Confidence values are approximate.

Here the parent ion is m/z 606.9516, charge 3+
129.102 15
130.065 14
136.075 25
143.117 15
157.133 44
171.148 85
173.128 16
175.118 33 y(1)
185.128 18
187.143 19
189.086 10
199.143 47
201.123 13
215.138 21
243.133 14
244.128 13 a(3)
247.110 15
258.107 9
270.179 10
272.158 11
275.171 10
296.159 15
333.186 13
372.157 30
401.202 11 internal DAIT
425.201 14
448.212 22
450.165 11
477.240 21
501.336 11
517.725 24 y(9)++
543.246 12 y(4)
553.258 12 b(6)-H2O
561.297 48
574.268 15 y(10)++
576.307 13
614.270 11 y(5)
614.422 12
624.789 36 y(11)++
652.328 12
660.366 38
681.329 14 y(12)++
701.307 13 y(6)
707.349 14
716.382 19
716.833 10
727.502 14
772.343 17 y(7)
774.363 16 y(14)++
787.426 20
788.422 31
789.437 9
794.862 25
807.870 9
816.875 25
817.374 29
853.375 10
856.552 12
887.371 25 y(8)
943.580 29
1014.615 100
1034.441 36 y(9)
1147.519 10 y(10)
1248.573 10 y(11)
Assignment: N(deam)GVDAITLFDASAHAC(cam)R (95%)
Modifications: deamidation on N1 and carbamidomethylation on C16
Chemical formula: C76H119N23O27S
Theoretical neutral mass: 1817.8366 Da
Error: -2.0 ppm
Intensity explained: 23%
Bonds covered: 11 of 16
Neutral mass: 1817.833 Da

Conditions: Recorded for this sample: organism: Synechococcus; treatment: cyanophage infection. The enzyme used for digestion was trypsin. The spectra come from Q Exactive, and fragmentation was by HCD.